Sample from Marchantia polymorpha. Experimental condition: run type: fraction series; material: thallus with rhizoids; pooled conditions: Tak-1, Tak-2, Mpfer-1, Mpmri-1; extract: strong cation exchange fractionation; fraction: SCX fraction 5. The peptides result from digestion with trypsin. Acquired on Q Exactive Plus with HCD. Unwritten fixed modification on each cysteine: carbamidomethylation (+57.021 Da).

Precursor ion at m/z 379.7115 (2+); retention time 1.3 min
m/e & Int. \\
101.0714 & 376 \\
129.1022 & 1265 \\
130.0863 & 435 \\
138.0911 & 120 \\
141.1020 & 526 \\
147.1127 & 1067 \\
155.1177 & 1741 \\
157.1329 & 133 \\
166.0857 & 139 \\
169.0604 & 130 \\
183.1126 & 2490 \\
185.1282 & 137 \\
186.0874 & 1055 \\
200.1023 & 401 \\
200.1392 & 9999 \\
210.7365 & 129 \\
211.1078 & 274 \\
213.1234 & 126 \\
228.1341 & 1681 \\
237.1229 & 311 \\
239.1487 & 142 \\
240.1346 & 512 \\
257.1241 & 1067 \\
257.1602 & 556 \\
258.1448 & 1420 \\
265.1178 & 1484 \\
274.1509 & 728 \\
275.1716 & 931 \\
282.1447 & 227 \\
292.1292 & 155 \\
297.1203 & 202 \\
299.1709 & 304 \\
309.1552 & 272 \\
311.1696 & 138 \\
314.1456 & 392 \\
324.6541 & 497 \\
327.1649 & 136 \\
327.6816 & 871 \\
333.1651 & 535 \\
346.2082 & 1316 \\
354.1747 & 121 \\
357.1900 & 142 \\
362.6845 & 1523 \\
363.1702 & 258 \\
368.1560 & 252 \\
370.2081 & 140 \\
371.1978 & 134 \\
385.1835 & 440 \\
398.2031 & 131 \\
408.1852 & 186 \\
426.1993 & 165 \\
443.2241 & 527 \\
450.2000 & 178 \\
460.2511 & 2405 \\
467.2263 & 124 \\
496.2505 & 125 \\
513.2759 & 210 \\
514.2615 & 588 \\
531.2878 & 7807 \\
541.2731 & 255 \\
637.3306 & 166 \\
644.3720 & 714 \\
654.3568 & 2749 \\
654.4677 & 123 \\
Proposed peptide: NLANAQK, near certain, 99%
Formula: C31H55N11O11
Calculated mass: 757.4083 Da
Error: +0.3 ppm
Share of listed intensity explained: 67%
Bonds covered: 6 of 6
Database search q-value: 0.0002
From protein: Uncharacterized protein (AXG93_2294s1090, A0A176WFB3)
Residues: 204-210
Observed mass: 757.408 Da
Interpreted peaks: y1 +K (147.1127), y2 +Q (275.1716), y3 +A (346.2082), y4 +N (460.2511), y5 +A (531.2878), y6 +L (644.3720), b2 +NL (228.1341), b3 +A (299.1709), y1-H2O (129.1022), y1-NH3 (130.0863), y2-H2O (257.1602), y2-NH3 (258.1448), y4-NH3 (443.2241), y5-NH3 (514.2615), b2-NH3 (211.1078), b3-NH3 (282.1447), b5-NH3 (467.2263), a2 (200.1392), parent-NH3^2 (371.1978), int. LA-CO (157.1329), int. LA (185.1282), int. AN (186.0874), int. AQ (200.1023), int. ANA (257.1241), int. NAQ (314.1456), int. LANA (370.2081), int. ANAQ (385.1835), imm Q (101.0714)